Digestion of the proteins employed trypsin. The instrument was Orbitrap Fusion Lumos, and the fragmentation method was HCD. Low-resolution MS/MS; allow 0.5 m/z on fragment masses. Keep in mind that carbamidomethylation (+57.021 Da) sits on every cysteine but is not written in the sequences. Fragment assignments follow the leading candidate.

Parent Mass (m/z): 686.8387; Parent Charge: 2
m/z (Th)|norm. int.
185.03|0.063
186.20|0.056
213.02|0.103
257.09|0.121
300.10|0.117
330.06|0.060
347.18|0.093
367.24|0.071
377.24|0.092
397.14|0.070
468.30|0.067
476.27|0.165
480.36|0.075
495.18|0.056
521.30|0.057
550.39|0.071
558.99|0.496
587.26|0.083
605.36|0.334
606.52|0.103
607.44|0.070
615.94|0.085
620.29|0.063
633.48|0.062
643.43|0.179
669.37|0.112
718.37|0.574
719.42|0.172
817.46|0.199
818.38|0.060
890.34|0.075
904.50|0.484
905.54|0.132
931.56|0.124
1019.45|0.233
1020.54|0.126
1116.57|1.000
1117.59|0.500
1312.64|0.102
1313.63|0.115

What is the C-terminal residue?
R, that is, arginine.

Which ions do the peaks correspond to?
y_3	347.18
y_4	476.27
y_5	605.36
y_6	718.37
y_7	817.46
y_8	904.50
y_9	1019.45
y_10	1116.57
y_10²⁺	558.99
y_11²⁺	615.94
b_3	257.09
y_3-NH3	330.06
y_5-H2O	587.26
y_5 M+1	606.52
y_6 M+1	719.42
y_7 M+1	818.38
y_8 M+1	905.54
y_9 M+1	1020.54
y_10 M+1	1117.59

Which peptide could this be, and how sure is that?
AANPDSVLEEATR
Confidence: 0.99

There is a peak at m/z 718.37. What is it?
m/z: 718.37 | Ion: y_6 | Description: the last 6 residues (LEEATR), charge 1+

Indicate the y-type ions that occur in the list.
y3, y4, y5, y6, y7, y8, y9, y10 and y11.